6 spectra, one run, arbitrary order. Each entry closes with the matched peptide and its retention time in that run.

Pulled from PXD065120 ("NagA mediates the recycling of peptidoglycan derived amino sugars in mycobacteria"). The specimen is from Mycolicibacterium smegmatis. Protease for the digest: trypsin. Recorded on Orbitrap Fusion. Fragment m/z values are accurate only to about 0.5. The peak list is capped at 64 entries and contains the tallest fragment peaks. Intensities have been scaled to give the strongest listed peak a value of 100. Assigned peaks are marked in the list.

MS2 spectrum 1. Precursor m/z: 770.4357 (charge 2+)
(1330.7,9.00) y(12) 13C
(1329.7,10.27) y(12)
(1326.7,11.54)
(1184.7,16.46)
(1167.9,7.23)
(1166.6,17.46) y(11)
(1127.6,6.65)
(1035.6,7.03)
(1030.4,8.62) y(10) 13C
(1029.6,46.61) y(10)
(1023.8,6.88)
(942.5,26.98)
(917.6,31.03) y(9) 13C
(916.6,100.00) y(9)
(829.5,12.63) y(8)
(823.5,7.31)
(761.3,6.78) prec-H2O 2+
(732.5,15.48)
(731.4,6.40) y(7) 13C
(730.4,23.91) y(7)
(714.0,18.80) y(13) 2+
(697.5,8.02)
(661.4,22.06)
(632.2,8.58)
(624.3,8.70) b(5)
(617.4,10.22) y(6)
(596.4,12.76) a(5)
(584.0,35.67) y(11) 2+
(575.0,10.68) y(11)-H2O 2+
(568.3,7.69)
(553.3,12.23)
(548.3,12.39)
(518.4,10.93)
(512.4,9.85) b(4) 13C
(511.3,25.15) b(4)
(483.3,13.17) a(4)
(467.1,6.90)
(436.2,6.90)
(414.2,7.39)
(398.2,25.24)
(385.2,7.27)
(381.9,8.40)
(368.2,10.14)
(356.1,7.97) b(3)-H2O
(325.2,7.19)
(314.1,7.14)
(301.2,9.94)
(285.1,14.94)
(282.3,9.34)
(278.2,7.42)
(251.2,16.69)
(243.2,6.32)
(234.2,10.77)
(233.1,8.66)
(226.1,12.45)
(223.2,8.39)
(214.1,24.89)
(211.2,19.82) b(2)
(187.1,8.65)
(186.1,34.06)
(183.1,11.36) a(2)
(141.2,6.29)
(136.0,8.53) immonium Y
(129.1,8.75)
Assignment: LPYHLSVLTQAAAR, 99%
Eluted at 56.5 min

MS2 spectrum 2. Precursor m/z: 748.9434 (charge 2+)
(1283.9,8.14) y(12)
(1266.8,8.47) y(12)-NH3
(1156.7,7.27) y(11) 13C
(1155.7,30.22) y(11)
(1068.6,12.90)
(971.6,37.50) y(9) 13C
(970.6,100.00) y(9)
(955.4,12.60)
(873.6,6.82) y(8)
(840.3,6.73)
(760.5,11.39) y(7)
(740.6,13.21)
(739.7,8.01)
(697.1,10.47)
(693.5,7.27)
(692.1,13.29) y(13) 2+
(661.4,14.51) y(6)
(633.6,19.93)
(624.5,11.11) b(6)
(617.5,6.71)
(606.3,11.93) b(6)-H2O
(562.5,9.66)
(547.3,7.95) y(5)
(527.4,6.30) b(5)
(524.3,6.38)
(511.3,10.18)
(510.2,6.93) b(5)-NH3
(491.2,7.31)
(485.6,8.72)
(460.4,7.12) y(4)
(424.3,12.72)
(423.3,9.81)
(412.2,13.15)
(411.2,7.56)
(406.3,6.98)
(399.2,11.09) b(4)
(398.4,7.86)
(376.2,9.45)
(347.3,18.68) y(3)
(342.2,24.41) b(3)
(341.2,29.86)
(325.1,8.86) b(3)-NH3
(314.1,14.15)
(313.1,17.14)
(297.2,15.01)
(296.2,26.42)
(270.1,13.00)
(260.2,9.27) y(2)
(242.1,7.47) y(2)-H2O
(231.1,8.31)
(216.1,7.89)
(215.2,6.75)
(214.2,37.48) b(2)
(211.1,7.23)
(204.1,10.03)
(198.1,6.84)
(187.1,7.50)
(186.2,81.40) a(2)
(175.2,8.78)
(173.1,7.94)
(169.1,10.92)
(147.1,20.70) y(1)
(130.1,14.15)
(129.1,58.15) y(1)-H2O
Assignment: NVQGKPIVNSISLK, 99%
Eluted at 36.8 min

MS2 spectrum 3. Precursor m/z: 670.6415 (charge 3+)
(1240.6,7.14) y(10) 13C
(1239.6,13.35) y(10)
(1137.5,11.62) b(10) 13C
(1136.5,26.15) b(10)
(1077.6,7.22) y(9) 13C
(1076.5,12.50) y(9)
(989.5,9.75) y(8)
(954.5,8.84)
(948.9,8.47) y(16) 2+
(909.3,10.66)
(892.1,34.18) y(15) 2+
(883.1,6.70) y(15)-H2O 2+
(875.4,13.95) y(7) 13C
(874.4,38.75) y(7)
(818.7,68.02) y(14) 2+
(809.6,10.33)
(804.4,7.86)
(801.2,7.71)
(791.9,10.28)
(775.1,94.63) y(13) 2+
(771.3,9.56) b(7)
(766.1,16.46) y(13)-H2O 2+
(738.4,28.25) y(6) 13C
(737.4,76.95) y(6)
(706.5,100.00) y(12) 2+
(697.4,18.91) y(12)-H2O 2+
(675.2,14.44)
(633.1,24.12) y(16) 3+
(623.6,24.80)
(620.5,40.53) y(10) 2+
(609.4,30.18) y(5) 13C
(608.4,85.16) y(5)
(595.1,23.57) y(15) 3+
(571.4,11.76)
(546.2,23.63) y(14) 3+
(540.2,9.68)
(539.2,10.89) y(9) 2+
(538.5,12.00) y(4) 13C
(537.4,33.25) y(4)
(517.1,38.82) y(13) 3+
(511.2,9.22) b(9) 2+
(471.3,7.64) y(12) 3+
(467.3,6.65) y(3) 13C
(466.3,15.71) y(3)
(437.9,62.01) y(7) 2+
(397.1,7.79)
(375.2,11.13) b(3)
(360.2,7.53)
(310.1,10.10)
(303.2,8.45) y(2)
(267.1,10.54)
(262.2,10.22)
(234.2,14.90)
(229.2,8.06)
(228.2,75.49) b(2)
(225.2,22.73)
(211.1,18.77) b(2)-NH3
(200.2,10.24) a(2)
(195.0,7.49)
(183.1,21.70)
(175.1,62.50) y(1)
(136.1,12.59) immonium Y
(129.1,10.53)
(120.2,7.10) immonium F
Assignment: LNFSHGDYSDHEAAYKR, 99%
Eluted at 26.5 min

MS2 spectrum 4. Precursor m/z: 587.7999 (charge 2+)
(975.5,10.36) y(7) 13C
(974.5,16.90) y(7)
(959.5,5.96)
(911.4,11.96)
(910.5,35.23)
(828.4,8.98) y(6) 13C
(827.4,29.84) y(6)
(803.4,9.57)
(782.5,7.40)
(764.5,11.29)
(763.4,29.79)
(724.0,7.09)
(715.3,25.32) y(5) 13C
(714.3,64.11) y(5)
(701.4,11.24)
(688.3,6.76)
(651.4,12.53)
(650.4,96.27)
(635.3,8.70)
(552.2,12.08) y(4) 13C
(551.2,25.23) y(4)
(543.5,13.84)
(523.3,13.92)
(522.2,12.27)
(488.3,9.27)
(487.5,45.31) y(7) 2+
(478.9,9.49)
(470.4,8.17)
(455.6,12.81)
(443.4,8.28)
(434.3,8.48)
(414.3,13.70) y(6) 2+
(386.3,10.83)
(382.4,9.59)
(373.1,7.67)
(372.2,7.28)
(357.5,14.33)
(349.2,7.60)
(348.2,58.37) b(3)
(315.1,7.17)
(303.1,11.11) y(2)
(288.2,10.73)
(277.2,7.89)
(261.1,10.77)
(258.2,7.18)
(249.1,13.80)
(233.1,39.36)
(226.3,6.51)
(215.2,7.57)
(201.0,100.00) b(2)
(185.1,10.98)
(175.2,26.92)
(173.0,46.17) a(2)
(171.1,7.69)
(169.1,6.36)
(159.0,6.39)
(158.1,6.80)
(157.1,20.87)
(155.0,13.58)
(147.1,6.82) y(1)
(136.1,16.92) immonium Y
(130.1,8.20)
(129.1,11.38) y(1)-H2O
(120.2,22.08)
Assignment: AEFIYTM(ox)RK, 99%
Eluted at 27.9 min

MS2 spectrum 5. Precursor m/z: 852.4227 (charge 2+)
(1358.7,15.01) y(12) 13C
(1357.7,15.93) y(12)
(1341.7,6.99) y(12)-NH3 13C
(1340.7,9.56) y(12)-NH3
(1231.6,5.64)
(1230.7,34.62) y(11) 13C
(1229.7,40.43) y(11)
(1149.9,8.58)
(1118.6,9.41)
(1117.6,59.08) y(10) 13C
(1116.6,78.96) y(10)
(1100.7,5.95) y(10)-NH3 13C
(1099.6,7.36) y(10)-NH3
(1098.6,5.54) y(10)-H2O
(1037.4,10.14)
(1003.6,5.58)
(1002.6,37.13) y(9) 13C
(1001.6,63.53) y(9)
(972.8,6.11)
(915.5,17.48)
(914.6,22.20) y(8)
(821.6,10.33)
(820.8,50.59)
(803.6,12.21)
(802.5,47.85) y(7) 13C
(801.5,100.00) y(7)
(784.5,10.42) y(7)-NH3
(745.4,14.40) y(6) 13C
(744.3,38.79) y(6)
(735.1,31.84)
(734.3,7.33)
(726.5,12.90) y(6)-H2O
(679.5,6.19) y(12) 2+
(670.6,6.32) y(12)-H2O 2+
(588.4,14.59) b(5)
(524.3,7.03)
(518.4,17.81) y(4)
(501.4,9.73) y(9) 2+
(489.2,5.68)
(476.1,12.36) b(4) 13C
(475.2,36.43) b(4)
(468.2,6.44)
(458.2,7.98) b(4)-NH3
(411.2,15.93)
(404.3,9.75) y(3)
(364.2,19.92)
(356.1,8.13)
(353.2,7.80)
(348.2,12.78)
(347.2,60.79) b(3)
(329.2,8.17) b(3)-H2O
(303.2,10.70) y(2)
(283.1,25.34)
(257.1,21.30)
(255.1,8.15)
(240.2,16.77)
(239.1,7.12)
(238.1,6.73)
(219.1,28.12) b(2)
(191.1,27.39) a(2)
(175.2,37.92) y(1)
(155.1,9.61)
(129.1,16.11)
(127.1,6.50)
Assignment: M(ox)AQQIDSLGPENTKR, 99%
Eluted at 26.3 min

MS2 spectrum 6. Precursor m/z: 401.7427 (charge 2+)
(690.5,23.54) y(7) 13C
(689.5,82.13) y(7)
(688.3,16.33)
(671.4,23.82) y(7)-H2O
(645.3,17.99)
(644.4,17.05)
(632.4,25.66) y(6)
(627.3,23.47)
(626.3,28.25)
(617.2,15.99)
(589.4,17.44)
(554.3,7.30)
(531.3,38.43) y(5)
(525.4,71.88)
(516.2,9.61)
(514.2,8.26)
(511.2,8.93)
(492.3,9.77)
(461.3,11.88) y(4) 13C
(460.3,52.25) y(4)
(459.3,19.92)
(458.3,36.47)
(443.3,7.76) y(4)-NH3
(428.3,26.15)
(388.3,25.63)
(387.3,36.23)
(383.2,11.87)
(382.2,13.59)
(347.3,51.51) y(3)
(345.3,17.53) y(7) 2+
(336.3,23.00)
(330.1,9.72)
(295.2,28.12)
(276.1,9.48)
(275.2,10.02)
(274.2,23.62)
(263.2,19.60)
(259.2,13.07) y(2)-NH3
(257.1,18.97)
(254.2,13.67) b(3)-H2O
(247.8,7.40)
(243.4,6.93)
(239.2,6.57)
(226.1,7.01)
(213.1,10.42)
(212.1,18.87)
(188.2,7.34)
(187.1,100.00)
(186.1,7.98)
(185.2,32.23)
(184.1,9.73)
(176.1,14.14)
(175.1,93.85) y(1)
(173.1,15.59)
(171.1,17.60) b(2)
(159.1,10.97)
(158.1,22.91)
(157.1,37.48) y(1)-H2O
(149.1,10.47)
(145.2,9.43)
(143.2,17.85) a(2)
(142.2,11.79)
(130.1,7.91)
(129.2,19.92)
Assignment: IGTAIATR, 99%
Eluted at 25.1 min